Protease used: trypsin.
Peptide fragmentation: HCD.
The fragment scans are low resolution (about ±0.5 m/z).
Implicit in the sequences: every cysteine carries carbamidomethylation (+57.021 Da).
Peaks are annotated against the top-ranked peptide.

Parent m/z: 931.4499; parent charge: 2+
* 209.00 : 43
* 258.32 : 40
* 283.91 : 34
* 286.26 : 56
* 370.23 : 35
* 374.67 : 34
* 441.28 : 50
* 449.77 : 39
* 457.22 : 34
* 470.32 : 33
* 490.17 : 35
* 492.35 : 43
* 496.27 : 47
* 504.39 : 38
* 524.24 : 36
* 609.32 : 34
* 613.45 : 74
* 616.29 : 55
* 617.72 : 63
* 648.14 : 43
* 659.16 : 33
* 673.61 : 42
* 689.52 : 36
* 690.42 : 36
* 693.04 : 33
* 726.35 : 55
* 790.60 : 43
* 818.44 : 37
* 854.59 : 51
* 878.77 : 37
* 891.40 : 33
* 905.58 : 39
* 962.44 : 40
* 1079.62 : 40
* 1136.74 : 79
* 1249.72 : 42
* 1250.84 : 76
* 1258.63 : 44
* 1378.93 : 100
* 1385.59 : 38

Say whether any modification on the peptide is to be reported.
Modifications to report: none.

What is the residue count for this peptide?
17 residues in total.

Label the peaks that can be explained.
504.39 -> y4, 613.45 -> b5, 689.52 -> y6, 790.60 -> y7, 905.58 -> y8, 1079.62 -> y10, 1136.74 -> y11, 1249.72 -> y12, 1378.93 -> y13

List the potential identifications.
TPWVELGSSDTANTQQK (very high, 99%)